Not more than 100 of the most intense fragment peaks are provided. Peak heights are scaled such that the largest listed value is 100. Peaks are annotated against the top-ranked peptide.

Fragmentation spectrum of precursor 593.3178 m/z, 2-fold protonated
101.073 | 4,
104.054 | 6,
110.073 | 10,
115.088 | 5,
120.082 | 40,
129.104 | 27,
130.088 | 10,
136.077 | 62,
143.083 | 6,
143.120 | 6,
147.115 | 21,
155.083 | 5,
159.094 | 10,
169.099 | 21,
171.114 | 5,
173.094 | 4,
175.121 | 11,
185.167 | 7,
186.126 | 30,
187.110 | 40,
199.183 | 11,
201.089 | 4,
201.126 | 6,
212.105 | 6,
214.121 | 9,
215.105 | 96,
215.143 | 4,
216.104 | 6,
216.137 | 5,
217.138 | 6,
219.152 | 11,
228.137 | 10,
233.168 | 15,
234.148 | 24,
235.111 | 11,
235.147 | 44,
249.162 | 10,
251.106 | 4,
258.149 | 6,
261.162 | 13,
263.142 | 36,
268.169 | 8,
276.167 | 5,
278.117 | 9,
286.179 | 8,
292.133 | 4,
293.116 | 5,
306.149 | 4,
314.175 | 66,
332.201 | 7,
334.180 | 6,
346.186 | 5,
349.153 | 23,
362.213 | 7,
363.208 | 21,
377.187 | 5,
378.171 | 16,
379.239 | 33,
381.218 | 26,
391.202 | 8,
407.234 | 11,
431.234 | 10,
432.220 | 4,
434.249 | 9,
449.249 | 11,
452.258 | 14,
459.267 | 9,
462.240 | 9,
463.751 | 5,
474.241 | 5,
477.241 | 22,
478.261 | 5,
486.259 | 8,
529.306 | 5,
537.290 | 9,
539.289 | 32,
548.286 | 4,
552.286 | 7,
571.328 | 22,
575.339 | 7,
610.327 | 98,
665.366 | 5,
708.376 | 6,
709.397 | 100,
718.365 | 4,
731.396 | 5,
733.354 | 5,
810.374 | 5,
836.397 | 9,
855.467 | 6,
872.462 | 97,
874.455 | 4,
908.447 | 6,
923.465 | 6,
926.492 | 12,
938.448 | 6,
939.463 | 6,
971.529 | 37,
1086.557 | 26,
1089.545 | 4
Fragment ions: 147.115 y1 +K, 234.148 y2 +S, 381.218 y3 +F, 452.258 y4 +A, 539.289 y5 +S, 610.327 y6 +A, 709.397 y7 +V, 872.462 y8 +Y, 971.529 y9 +V, 1086.557 y10 +D, 215.105 b2 +VD, 314.175 b3 +V, 477.241 b4 +Y, 129.104 y1-H2O, 130.088 y1-NH3, 216.137 y2-H2O, 363.208 y3-H2O, 434.249 y4-H2O, 187.110 a2, 286.179 a3, 143.120 int(VA-CO), 171.114 int(VA), 235.111 int(FS), 235.147 int(VY-CO), 258.149 int(VAS), 263.142 int(VY), 306.149 int(SAF), 334.180 int(YVA), 362.213 int(VYV), 377.187 int(ASAF), 378.171 int(DVY), 120.082 imm(F), 136.077 imm(Y)
Peptide call: VDVYVASAFSK (99%)
Mods: none; Molecular formula: C55H84N12O17; Theoretical neutral mass: 1184.6077 Da; Intensity explained: 65%; Bond coverage: 10 of 10; Neutral mass: 1184.621 Da

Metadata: Sample conditions: material: bacterial cells; medium: meat simulation medium; time: exponential growth phase. Digestion was done with trypsin. Acquired on Q Exactive HF-X with HCD.